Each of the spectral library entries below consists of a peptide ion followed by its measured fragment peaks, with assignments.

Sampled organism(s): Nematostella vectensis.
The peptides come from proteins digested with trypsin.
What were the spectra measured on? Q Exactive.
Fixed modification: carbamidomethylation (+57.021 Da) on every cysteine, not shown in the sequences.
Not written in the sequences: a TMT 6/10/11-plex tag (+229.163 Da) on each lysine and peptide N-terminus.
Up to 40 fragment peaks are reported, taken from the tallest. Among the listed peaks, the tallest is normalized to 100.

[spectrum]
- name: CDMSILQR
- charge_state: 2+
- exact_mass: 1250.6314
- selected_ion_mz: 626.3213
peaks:
101.071 [10] [Imm-Q] | 110.071 [90] | 112.087 [11] [Imm-R-NH3] | 116.070 [8]
136.075 [11] | 158.092 [10] [y1-NH3] | 175.118 [100] [y1] | 176.159 [16]
188.159 [11] | 230.169 [93] [cleaved tag] | 268.139 [8] | 286.150 [14] [y2-NH3]
301.242 [9] | 303.175 [7] [y2] | 320.715 [11] | 329.237 [12]
359.211 [11] | 376.274 [16] | 390.199 [8] [b1] | 436.246 [52]
442.320 [9] | 476.260 [29] | 505.226 [32] [b2] | 558.343 [27]
605.383 [11] | 636.266 [11] [b3] | 705.285 [11] [b4-H2O] | 723.296 [46] [b4]
734.425 [54] | 747.414 [37] [y6] | 776.376 [17] | 808.384 [12] [a5]
836.380 [43] [b5] | 862.441 [10] [y7] | 949.463 [19] [b6] | 1022.468 [9]
1076.480 [8] | 1093.504 [31] | 1093.596 [11] | 1094.501 [76]
ID confidence: 99%

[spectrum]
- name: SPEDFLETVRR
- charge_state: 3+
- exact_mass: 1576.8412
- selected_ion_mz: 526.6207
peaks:
102.055 [13] [Imm-E] | 110.071 [22] | 112.087 [16] [Imm-R-NH3] | 120.081 [100] [Imm-F]
136.075 [7] | 158.092 [9] [y1-NH3] | 175.119 [62] [y1] | 176.159 [6]
227.101 [6] [PE internal] | 230.169 [22] [cleaved tag] | 233.164 [9] | 289.207 [6] [a1]
298.652 [5] | 317.201 [22] [b1] | 322.186 [9] | 342.129 [6] [PED internal]
367.228 [14] | 386.259 [8] [a2] | 451.228 [4] | 514.305 [12] [y4-NH3]
531.334 [26] [y4] | 543.296 [15] [b3] | 583.316 [18] | 600.344 [5]
601.327 [12] | 643.350 [18] [y5-NH3] | 658.322 [73] [b4] | 660.377 [8] [y5]
710.362 [6] | 749.392 [6] | 756.433 [8] [y6-NH3] | 773.459 [8] [y6]
805.390 [25] [b5] | 878.430 [6] | 918.471 [5] [b6] | 920.528 [41] [y7]
1035.556 [6] [y8] | 1261.651 [13] [y10] | 1402.698 [4] | 1420.715 [12]
ID confidence: 99%

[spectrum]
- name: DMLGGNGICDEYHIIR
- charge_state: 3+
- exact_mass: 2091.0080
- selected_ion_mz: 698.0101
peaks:
110.071 [31] [Imm-H] | 133.042 [24] [Imm-C(cam)] | 136.075 [9] [Imm-Y] | 143.117 [8]
172.071 [15] [GN internal] | 175.118 [33] [y1] | 229.092 [13] [GGN internal] | 230.169 [5] [cleaved tag]
251.149 [6] [HI internal] | 276.063 [11] [CD internal] | 288.202 [19] [y2] | 301.128 [5] [YH internal]
345.195 [14] [b1] | 354.175 [7] | 401.285 [20] [y3] | 405.105 [8] [CDE internal]
448.241 [6] [a2] | 476.235 [29] [b2] | 538.343 [34] [y4] | 561.324 [6] [a3]
589.319 [42] [b3] | 646.340 [33] [b4] | 701.406 [25] [y5] | 703.361 [33] [b5]
705.226 [8] | 772.381 [5] | 789.408 [7] [a6] | 812.437 [10] [y6-H2O]
817.403 [23] [b6] | 818.310 [6] | 830.447 [28] [y6] | 846.430 [6] [a7]
856.414 [8] [b7-H2O] | 874.425 [100] [b7] | 942.487 [5] | 945.474 [26] [y7]
959.513 [7] [a8] | 987.509 [9] [b8] | 1088.480 [6] [y8-NH3] | 1105.505 [65] [y8]
ID confidence: 99%